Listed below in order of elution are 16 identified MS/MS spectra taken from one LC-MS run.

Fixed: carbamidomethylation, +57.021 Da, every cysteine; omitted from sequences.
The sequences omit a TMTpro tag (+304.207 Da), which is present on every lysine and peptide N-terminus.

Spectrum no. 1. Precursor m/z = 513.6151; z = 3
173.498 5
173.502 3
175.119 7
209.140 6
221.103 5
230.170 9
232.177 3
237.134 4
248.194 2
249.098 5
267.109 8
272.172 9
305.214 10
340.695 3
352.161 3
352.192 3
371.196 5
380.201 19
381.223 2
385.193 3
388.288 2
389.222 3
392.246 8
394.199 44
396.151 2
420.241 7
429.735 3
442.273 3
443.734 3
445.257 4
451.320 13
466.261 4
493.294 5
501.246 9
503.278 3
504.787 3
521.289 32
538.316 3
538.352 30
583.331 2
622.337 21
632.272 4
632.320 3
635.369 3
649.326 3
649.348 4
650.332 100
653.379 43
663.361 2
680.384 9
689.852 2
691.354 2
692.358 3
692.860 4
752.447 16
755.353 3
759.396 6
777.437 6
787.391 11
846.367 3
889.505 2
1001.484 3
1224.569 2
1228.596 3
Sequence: SEEHVDSK (99%)
Mods: only the fixed ones; Share of listed intensity explained: 72%; Residues whose order the peaks leave open: none
Assignments: {"209.140": "HV-CO internal", "237.134": "HV internal", "249.098": "EH-H2O internal", "267.109": "EH internal", "305.214": "whole tag", "352.161": "HVD internal", "385.193": "b4-H2O++", "392.246": "b1", "394.199": "b4++", "396.151": "EEH internal", "443.734": "b5++", "445.257": "y5++", "451.320": "y1", "493.294": "a2", "501.246": "b6++", "503.278": "b2-H2O", "521.289": "b2", "538.352": "y2", "622.337": "a3", "632.320": "b3-H2O", "635.369": "y3-H2O", "650.332": "b3", "653.379": "y3", "752.447": "y4", "759.396": "a4", "787.391": "b4", "889.505": "y5", "1001.484": "b6"}

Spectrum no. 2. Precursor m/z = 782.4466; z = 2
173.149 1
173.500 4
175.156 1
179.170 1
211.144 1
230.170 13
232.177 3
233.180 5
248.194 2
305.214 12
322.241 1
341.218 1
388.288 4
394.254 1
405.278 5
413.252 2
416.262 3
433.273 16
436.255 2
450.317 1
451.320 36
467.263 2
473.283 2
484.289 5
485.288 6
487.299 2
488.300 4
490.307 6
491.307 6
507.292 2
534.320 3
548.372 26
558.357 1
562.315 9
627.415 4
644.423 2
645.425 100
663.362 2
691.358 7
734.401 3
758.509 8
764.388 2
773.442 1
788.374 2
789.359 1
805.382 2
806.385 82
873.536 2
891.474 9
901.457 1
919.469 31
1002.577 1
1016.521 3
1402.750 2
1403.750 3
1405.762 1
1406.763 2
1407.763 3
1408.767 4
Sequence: QEEDIPPK (99%)
Mods: only the fixed ones; Share of listed intensity explained: 78%; Residues whose order the peaks leave open: none
Assignments: {"211.144": "IP internal", "305.214": "whole tag", "405.278": "a1", "433.273": "b1", "451.320": "y1", "534.320": "a2", "548.372": "y2", "562.315": "b2", "627.415": "y3-H2O", "645.425": "y3", "663.362": "a3", "691.358": "b3", "758.509": "y4", "773.442": "parent-H2O++", "788.374": "b4-H2O", "789.359": "b4-NH3", "806.385": "b4", "873.536": "y5", "891.474": "a5", "901.457": "b5-H2O", "919.469": "b5", "1002.577": "y6", "1016.521": "b6"}

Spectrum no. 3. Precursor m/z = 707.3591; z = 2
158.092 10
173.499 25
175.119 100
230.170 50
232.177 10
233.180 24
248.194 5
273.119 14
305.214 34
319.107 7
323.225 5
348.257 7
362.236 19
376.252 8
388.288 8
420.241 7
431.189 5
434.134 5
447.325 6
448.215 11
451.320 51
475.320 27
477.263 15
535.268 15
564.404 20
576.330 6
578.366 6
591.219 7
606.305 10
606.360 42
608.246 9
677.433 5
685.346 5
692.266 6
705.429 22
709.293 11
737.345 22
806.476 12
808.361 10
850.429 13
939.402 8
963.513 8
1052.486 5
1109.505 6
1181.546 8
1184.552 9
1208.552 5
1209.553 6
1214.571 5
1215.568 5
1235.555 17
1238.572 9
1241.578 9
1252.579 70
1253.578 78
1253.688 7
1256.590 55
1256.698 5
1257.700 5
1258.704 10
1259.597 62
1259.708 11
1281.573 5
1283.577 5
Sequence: GLMVTCGTDR (99%)
Mods: only the fixed ones; Share of listed intensity explained: 35%; Residues whose order the peaks leave open: G7-D9
Assignments: {"158.092": "y1-NH3", "175.119": "y1", "273.119": "y2-NH3", "305.214": "whole tag", "319.107": "TCG internal", "362.236": "b1", "431.189": "y4-NH3", "434.134": "CGTD internal", "447.325": "a2", "448.215": "y4", "475.320": "b2", "578.366": "a3", "591.219": "y5-NH3", "606.360": "b3", "608.246": "y5", "677.433": "a4", "692.266": "y6-NH3", "705.429": "b4", "709.293": "y6", "806.476": "b5", "808.361": "y7", "939.402": "y8", "1052.486": "y9"}

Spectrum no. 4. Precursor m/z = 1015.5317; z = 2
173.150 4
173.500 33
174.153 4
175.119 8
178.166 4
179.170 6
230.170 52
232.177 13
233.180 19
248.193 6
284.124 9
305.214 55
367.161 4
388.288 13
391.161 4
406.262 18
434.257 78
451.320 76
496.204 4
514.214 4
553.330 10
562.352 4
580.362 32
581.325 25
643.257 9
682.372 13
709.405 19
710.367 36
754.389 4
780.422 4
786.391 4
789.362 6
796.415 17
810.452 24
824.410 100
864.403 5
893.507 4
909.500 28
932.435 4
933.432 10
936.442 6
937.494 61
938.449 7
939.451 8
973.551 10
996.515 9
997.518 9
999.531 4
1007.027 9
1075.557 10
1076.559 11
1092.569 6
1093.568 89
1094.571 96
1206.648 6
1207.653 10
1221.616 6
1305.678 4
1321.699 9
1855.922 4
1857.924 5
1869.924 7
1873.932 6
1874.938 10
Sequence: EFENLPGETEEK (99%)
Mods: only the fixed ones; Share of listed intensity explained: 73%; Residues whose order the peaks leave open: G7-E8
Assignments: {"284.124": "PGE internal", "305.214": "whole tag", "391.161": "FEN internal", "406.262": "a1", "434.257": "b1", "451.320": "y1", "514.214": "PGETE internal", "553.330": "a2", "562.352": "y2-H2O", "580.362": "y2", "581.325": "b2", "643.257": "PGETEE internal", "682.372": "a3", "709.405": "y3", "710.367": "b3", "796.415": "a4", "810.452": "y4", "824.410": "b4", "909.500": "a5", "937.494": "b5", "996.515": "y6", "997.518": "y6 isotope", "1007.027": "parent-NH3++", "1075.557": "y7-H2O", "1076.559": "y7-H2O isotope", "1093.568": "y7", "1094.571": "y7 isotope", "1206.648": "y8"}

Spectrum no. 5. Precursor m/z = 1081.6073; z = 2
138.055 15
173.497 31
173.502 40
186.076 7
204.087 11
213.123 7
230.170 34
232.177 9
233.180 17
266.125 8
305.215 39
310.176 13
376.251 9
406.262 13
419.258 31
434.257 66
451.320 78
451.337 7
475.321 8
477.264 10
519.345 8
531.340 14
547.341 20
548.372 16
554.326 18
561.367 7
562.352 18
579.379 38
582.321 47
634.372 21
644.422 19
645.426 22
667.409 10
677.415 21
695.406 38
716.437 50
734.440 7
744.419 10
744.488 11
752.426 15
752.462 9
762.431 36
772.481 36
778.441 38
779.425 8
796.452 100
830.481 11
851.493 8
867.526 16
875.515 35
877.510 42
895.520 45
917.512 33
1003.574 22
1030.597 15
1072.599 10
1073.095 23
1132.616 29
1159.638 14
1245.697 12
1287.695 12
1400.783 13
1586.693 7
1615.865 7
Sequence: ELSQLQELSNHQK (99%)
Mods: only the fixed ones; Share of listed intensity explained: 45%; Residues whose order the peaks leave open: none
Assignments: {"266.125": "HQ internal", "305.215": "whole tag", "406.262": "a1", "434.257": "b1", "451.320": "y1", "519.345": "a2", "547.341": "b2", "561.367": "y2-H2O", "562.352": "y2-NH3", "579.379": "y2", "634.372": "b3", "716.437": "y3", "734.440": "a4", "744.419": "b4-H2O", "762.431": "b4", "830.481": "y4", "875.515": "b5", "917.512": "y5", "1003.574": "b6", "1030.597": "y6", "1072.599": "parent-H2O++", "1073.095": "parent-NH3++", "1132.616": "b7", "1159.638": "y7", "1245.697": "b8", "1287.695": "y8", "1400.783": "y9", "1615.865": "y11"}

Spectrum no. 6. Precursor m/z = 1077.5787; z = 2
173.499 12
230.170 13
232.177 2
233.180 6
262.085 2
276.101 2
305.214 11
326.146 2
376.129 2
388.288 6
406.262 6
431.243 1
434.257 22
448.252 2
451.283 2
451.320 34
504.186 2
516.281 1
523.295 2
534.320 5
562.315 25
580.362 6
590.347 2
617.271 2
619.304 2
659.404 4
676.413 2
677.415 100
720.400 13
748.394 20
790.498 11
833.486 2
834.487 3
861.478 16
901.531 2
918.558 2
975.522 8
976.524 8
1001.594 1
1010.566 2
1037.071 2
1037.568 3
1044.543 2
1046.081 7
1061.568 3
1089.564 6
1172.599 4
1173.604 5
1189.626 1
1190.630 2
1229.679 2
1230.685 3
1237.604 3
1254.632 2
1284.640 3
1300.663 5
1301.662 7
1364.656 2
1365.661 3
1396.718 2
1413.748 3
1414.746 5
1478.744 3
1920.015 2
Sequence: EQWLNNM(ox)QIPEK (99%)
Mods: oxidation on M7; Share of listed intensity explained: 76%; Residues whose order the peaks leave open: none
Assignments: {"262.085": "NM(ox) internal", "276.101": "M(ox)Q internal", "305.214": "whole tag", "376.129": "NNM(ox) internal", "406.262": "a1", "434.257": "b1", "451.320": "y1", "504.186": "NNM(ox)Q internal", "534.320": "a2", "562.315": "b2", "580.362": "y2", "659.404": "y3-H2O", "677.415": "y3", "720.400": "a3", "748.394": "b3", "790.498": "y4", "833.486": "a4", "861.478": "b4", "901.531": "y5-NH3", "918.558": "y5", "975.522": "b5", "976.524": "b5 isotope", "1001.594": "y6-CH4SO", "1061.568": "a6", "1089.564": "b6", "1172.599": "b7-CH4SO", "1173.604": "b7-CH4SO isotope", "1229.679": "y8-CH4SO", "1300.663": "b8-CH4SO", "1301.662": "b8-CH4SO isotope", "1364.656": "b8", "1365.661": "b8 isotope", "1413.748": "b9-CH4SO"}

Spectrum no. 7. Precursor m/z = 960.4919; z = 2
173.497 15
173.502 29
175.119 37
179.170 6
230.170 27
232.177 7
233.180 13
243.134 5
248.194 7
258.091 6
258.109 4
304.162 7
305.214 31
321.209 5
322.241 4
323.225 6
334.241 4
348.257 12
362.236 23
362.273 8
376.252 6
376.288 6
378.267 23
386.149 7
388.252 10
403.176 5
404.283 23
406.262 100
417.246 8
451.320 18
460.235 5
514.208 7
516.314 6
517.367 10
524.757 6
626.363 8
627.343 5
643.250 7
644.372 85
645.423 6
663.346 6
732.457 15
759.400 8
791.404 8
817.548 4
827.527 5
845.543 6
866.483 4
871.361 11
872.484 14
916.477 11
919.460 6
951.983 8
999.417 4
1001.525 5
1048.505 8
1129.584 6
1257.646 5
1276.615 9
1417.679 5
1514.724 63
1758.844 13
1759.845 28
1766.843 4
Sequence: TPCQQELDQVLER (99%)
Mods: only the fixed ones; Share of listed intensity explained: 58%; Residues whose order the peaks leave open: none
Assignments: {"175.119": "y1", "243.134": "EL internal", "258.091": "PC internal", "258.109": "QE internal", "304.162": "y2", "305.214": "whole tag", "378.267": "a1", "386.149": "PCQ internal", "406.262": "b1", "417.246": "y3", "514.208": "PCQQ internal", "516.314": "y4", "626.363": "y5-H2O", "627.343": "y5-NH3", "643.250": "PCQQE internal", "644.372": "y5", "663.346": "b3", "759.400": "y6", "791.404": "b4", "872.484": "y7", "919.460": "b5", "951.983": "parent-NH3++", "1001.525": "y8", "1048.505": "b6", "1129.584": "y9", "1257.646": "y10", "1276.615": "b8", "1417.679": "y11", "1514.724": "y12"}

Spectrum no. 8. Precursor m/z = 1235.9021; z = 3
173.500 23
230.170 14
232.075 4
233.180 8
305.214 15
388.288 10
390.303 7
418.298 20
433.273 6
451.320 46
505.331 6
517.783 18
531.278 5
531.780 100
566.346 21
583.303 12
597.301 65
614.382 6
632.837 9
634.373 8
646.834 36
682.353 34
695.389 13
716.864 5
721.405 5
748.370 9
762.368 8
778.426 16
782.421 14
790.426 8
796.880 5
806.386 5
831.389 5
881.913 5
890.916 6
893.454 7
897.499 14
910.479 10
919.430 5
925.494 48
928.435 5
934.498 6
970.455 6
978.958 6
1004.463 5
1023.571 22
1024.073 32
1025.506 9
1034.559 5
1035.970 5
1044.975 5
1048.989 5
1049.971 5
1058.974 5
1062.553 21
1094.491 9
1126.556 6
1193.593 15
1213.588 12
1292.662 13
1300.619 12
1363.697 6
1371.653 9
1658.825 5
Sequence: LSESGFHMVACSSTGTCAFASSTDQSEDK (99%)
Mods: only the fixed ones; Share of listed intensity explained: 73%; Residues whose order the peaks leave open: S12-G15
Assignments: {"232.075": "AC internal", "305.214": "whole tag", "390.303": "a1", "418.298": "b1", "451.320": "y1", "505.331": "b2", "531.780": "b7++", "566.346": "y2", "597.301": "b8++", "634.373": "b3", "646.834": "b9++", "682.353": "b10++", "695.389": "y3", "721.405": "b4", "762.368": "b11++", "778.426": "b5", "782.421": "y4", "796.880": "b12-H2O++", "890.916": "b14-H2O++", "893.454": "y5-NH3", "897.499": "a6", "910.479": "y5", "919.430": "b15-H2O++", "925.494": "b6", "928.435": "b15++", "978.958": "b16++", "1025.506": "y6", "1034.559": "a7", "1049.971": "b17-H2O++", "1058.974": "b17++", "1062.553": "b7", "1094.491": "b18++", "1126.556": "y7", "1193.593": "b8", "1213.588": "y8", "1292.662": "b9", "1300.619": "y9", "1363.697": "b10", "1371.653": "y10"}

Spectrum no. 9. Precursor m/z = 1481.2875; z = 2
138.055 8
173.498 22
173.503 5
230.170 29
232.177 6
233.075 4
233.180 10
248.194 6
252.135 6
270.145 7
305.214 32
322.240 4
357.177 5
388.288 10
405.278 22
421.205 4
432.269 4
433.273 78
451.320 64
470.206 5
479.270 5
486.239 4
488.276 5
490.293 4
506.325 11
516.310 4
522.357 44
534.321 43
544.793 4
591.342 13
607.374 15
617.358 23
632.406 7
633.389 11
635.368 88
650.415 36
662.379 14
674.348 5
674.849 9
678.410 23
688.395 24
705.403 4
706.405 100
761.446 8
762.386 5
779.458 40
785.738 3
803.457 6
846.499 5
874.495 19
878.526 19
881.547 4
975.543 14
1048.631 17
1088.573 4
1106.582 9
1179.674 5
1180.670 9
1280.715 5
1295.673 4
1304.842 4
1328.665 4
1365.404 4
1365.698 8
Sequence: QTTAPATMSTAASGTTMGLVEQAK (90%)
Mods: only the fixed ones; Share of listed intensity explained: 79%; Residues whose order the peaks leave open: S9-A11, A12-T15, G18-L19
Assignments: {"252.135": "TAP-H2O internal", "270.145": "TAP internal", "305.214": "whole tag", "357.177": "VEQ internal", "405.278": "a1", "433.273": "b1", "451.320": "y1", "506.325": "a2", "516.310": "b2-H2O", "522.357": "y2", "534.321": "b2", "607.374": "a3", "617.358": "b3-H2O", "632.406": "y3-H2O", "633.389": "y3-NH3", "635.368": "b3", "650.415": "y3", "678.410": "a4", "688.395": "b4-H2O", "706.405": "b4", "761.446": "y4-H2O", "779.458": "y4", "803.457": "b5", "846.499": "a6", "874.495": "b6", "878.526": "y5", "975.543": "b7", "1048.631": "y7", "1088.573": "b8-H2O", "1106.582": "b8", "1179.674": "y8", "1280.715": "y9", "1365.698": "b11"}

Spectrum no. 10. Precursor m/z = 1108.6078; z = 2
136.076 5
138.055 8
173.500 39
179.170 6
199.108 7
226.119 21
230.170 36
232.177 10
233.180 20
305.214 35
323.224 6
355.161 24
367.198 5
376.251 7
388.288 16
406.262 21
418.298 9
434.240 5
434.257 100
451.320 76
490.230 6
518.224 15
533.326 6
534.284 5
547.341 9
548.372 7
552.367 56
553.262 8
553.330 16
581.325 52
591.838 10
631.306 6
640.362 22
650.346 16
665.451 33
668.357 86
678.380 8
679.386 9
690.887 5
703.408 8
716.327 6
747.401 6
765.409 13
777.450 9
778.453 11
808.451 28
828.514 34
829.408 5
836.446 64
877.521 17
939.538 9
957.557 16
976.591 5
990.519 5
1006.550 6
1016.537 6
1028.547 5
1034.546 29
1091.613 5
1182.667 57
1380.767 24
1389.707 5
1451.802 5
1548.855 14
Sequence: EFSPAPTPQEYLTK (99%)
Mods: only the fixed ones; Share of listed intensity explained: 76%; Residues whose order the peaks leave open: P6-T7, P8-Q9
Assignments: {"136.076": "immonium Y", "199.108": "PT internal", "226.119": "PQ internal", "305.214": "whole tag", "355.161": "PQE internal", "367.198": "PAPT internal", "406.262": "a1", "434.257": "b1", "451.320": "y1", "518.224": "PQEY internal", "552.367": "y2", "553.262": "PTPQE internal", "553.330": "a2", "581.325": "b2", "591.838": "y7++", "631.306": "PQEYL internal", "640.362": "a3", "650.346": "b3-H2O", "665.451": "y3", "668.357": "b3", "690.887": "y9++", "716.327": "PTPQEY internal", "747.401": "b4-H2O", "765.409": "b4", "808.451": "a5", "828.514": "y4", "836.446": "b5", "939.538": "y5-H2O", "957.557": "y5", "1006.550": "a7", "1016.537": "b7-H2O", "1034.546": "b7", "1182.667": "y7", "1380.767": "y9", "1451.802": "y10", "1548.855": "y11"}

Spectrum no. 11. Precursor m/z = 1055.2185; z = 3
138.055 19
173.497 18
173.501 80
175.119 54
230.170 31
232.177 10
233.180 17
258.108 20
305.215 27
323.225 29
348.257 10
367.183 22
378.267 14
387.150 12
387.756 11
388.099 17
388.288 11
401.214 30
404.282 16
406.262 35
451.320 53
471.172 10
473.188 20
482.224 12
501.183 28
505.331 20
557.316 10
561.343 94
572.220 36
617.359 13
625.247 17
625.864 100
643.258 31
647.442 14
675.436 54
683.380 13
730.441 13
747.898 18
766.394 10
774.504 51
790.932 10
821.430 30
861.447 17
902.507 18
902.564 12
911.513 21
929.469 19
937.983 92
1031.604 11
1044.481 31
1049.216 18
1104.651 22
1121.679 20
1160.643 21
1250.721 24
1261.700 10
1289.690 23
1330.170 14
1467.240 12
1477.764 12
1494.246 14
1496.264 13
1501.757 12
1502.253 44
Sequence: TVGLVQEEEPGPEEDEPLLLQRPER (99%)
Mods: only the fixed ones; Share of listed intensity explained: 55%; Residues whose order the peaks leave open: G3-L4, P10-E13, P17-Q21, P23-E24
Assignments: {"175.119": "y1", "258.108": "QE internal", "305.215": "whole tag", "378.267": "a1", "387.150": "QEE internal", "401.214": "y3", "406.262": "b1", "471.172": "PEED internal", "505.331": "b2", "557.316": "y4", "561.343": "y9++", "625.247": "PGPEED internal", "625.864": "y10++", "647.442": "a4", "675.436": "b4", "683.380": "y11++", "747.898": "y12++", "774.504": "b5", "902.564": "b6", "929.469": "y16-NH3++", "937.983": "y16++", "1031.604": "b7", "1049.216": "parent-H2O+++", "1104.651": "y9-NH3", "1121.679": "y9", "1160.643": "b8", "1250.721": "y10", "1261.700": "a9", "1289.690": "b9", "1330.170": "y23++", "1477.764": "y12-NH3"}

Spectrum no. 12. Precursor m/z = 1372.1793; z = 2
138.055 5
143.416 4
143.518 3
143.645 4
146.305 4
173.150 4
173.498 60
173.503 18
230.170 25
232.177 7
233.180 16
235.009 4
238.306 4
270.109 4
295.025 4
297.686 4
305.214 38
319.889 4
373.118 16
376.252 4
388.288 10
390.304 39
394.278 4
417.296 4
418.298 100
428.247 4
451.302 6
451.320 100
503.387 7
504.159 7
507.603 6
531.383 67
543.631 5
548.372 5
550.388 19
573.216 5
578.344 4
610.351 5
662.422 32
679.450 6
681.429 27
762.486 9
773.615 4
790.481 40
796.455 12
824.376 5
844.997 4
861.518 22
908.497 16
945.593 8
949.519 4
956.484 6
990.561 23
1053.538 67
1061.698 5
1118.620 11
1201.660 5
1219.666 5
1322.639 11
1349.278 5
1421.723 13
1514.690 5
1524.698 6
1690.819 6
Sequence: LLMQAEQTSDGPDPCDMVK (99%)
Mods: only the fixed ones; Share of listed intensity explained: 70%; Residues whose order the peaks leave open: S9-D10, G11-D13
Assignments: {"270.109": "DGP internal", "305.214": "whole tag", "373.118": "DPC internal", "390.304": "a1", "418.298": "b1", "451.320": "y1", "503.387": "a2", "504.159": "PCDM internal", "531.383": "b2", "550.388": "y2", "662.422": "b3", "681.429": "y3", "762.486": "a4", "790.481": "b4", "796.455": "y4", "861.518": "b5", "956.484": "y5", "990.561": "b6", "1053.538": "y6", "1118.620": "b7", "1201.660": "b8-H2O", "1219.666": "b8", "1322.639": "y9", "1421.723": "b10", "1524.698": "y11", "1690.819": "b13"}

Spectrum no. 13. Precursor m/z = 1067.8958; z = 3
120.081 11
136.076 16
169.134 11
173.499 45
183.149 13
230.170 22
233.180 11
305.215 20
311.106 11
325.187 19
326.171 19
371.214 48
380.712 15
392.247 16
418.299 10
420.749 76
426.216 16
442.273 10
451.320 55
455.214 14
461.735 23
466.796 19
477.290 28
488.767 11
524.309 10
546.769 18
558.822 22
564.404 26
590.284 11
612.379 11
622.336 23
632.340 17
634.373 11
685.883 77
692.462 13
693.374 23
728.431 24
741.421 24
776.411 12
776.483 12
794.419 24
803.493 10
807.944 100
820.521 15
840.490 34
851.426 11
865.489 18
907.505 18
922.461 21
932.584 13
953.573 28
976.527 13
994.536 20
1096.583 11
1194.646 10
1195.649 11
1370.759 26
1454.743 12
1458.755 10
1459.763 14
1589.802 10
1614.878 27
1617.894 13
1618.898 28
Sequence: HGLEVIYM(ox)IEPIDEYCVQQLK (99%)
Mods: oxidation on M8; Share of listed intensity explained: 35%; Residues whose order the peaks leave open: G2-L3, I9-V17
Assignments: {"136.076": "immonium Y", "305.215": "whole tag", "326.171": "PID internal", "371.214": "b4++", "420.749": "b5++", "442.273": "b1", "451.320": "y1", "455.214": "EPID internal", "477.290": "b6++", "558.822": "b7++", "564.404": "y2", "612.379": "b3", "632.340": "b8++", "692.462": "y3", "741.421": "b4", "803.493": "y4-NH3", "820.521": "y4", "840.490": "b5", "953.573": "b6"}
Looks chimeric with: STEATLSFGYLDPFPPEDRPEVK (3+, m/z 1068.56): b3 622.336, b4 693.374, y4 776.483, b5 794.419, b6 907.505, y5 932.584, b7 994.536, y9 1370.759, b12 1589.802, y11 1614.878

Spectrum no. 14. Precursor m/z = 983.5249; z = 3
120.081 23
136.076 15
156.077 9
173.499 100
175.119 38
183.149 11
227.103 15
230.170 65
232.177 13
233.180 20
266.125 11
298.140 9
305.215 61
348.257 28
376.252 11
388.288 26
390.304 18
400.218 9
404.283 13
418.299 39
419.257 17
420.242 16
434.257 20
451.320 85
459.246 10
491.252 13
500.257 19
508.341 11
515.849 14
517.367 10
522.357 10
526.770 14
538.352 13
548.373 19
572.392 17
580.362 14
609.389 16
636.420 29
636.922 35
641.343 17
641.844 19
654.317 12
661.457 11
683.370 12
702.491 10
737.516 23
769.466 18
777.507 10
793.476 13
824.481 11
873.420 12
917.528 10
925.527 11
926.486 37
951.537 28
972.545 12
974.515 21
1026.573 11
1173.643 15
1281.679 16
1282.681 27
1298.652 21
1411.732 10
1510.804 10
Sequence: NTYSQTALDIVHQFTTSQASK (99%)
Mods: only the fixed ones; Share of listed intensity explained: 25%; Residues whose order the peaks leave open: T2-Y3, S4-D9, H12-Q13, S17-Q18
Assignments: {"120.081": "immonium F", "136.076": "immonium Y", "305.215": "whole tag", "419.257": "b1", "451.320": "y1", "538.352": "y2", "609.389": "y3", "683.370": "b3", "824.481": "y5", "925.527": "y6", "1026.573": "y7", "1173.643": "y8", "1298.652": "b9", "1411.732": "b10", "1510.804": "b11"}

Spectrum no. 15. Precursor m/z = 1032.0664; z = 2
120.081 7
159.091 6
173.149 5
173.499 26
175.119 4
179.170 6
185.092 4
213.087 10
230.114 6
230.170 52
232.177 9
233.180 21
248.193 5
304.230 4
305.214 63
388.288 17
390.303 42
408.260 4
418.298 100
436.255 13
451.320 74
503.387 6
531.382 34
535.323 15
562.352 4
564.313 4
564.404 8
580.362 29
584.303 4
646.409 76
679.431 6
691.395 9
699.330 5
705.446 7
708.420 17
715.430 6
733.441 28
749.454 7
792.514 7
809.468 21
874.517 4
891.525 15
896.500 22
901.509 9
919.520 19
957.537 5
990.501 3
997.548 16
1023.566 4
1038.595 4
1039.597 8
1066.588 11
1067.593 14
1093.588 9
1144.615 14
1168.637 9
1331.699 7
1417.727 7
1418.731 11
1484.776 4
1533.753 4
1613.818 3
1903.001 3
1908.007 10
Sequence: LLDSWFTSTQEK (99%)
Mods: only the fixed ones; Share of listed intensity explained: 69%; Residues whose order the peaks leave open: none
Assignments: {"120.081": "immonium F", "159.091": "immonium W", "230.114": "TQ internal", "305.214": "whole tag", "390.303": "a1", "418.298": "b1", "451.320": "y1", "503.387": "a2", "531.382": "b2", "562.352": "y2-H2O", "580.362": "y2", "646.409": "b3", "691.395": "y3-NH3", "705.446": "a4", "708.420": "y3", "715.430": "b4-H2O", "733.441": "b4", "809.468": "y4", "891.525": "a5", "896.500": "y5", "901.509": "b5-H2O", "919.520": "b5", "997.548": "y6", "1038.595": "a6", "1066.588": "b6", "1067.593": "b6 isotope", "1144.615": "y7", "1417.727": "y9", "1418.731": "y9 isotope"}

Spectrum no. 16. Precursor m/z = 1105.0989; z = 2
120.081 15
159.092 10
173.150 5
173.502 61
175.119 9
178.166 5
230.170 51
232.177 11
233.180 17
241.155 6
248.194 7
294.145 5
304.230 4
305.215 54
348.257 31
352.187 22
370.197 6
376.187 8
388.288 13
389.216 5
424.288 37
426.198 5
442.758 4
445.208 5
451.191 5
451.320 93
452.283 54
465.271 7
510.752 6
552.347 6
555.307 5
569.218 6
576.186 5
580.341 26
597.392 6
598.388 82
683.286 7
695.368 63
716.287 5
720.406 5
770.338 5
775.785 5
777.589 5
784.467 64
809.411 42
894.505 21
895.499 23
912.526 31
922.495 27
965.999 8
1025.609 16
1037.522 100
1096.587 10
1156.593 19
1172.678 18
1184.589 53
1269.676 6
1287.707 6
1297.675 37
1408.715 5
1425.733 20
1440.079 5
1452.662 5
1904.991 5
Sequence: FQDNLDFIQWFK (99%)
Mods: only the fixed ones; Share of listed intensity explained: 72%; Residues whose order the peaks leave open: none
Assignments: {"120.081": "immonium F", "159.092": "immonium W", "305.215": "whole tag", "376.187": "LDF internal", "389.216": "FIQ internal", "424.288": "a1", "451.320": "y1", "452.283": "b1", "552.347": "a2", "580.341": "b2", "598.388": "y2", "695.368": "b3", "784.467": "y3", "809.411": "b4", "894.505": "a5", "895.499": "y4-NH3", "912.526": "y4", "922.495": "b5", "1025.609": "y5", "1037.522": "b6", "1096.587": "parent-NH3++", "1156.593": "a7", "1172.678": "y6", "1184.589": "b7", "1269.676": "a8", "1287.707": "y7", "1297.675": "b8", "1408.715": "b9-NH3", "1425.733": "b9"}

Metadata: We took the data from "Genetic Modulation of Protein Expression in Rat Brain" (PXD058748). In terms of species, the sample is from Rattus norvegicus. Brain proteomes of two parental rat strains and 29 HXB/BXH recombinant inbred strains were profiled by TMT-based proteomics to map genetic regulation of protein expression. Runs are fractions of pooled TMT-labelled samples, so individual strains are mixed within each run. Conditions of this sample: material: whole brain. Protein cleavage by trypsin. Which instrument and fragmentation? Orbitrap Fusion and HCD.